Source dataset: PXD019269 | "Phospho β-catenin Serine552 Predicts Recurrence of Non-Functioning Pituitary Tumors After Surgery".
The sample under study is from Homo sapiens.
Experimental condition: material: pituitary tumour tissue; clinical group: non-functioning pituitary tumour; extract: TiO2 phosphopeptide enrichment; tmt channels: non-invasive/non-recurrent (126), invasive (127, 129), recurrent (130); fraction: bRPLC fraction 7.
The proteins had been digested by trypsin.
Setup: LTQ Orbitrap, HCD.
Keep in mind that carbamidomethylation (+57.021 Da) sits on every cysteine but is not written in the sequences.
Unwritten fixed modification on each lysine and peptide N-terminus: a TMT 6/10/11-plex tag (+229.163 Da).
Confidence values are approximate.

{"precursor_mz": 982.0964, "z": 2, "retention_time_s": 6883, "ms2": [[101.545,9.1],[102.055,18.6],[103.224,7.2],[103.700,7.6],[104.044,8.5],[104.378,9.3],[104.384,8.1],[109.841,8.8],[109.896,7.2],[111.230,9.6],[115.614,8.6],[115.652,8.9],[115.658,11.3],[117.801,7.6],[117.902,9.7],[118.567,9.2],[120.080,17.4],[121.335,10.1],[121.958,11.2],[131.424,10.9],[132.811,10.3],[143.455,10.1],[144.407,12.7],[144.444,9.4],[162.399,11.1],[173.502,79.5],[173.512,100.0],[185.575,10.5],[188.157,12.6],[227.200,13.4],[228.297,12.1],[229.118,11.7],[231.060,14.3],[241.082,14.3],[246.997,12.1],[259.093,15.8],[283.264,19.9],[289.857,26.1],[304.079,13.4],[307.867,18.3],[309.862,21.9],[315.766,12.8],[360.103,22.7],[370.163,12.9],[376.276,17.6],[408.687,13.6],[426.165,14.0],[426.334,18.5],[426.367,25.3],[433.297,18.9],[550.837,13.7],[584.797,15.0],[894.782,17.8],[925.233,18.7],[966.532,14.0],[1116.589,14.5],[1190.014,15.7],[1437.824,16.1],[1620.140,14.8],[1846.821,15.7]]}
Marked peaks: no ion series assigned
Suggested sequence: no peptide assigned
Measured neutral mass: 1962.178 Da